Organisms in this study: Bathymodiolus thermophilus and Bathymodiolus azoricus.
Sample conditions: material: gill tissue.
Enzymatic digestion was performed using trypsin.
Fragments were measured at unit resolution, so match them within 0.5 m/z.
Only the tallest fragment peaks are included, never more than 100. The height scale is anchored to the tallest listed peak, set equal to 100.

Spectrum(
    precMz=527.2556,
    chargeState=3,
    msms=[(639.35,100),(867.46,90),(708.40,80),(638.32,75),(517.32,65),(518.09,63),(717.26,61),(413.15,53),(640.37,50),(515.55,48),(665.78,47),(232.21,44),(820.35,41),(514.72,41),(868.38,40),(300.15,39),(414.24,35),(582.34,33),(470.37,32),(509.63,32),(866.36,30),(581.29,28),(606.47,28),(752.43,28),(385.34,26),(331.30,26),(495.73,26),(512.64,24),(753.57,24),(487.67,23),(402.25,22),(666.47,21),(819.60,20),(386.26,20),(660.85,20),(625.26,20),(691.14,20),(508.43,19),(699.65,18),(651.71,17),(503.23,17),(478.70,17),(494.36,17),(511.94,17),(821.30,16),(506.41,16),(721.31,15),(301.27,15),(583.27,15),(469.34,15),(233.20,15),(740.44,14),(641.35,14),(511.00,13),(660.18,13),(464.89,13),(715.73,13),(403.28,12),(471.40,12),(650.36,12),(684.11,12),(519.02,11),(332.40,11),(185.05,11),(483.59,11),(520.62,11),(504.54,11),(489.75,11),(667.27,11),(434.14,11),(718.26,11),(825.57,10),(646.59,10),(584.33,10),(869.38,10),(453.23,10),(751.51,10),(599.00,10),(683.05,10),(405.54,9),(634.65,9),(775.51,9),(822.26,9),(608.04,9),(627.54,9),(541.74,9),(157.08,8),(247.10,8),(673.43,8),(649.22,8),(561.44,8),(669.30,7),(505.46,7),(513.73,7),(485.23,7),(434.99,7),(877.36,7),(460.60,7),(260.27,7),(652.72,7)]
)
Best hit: SHGSANADSFFQAIK (99%)
Mods: none
Calculated mass: 1578.7427 Da
Mass error: +1.5 ppm
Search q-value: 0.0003
Measured neutral mass: 1578.745 Da
Peak assignments:
ion	m/z
y2	260.27
y3	331.30
b8	740.44
b10 2+	487.67
b11 2+	561.44
b13 2+	660.85
b14 2+	717.26
y13-H2O 2+	669.30
y5 or y11 2+	606.47
b7 or b12 2+	625.26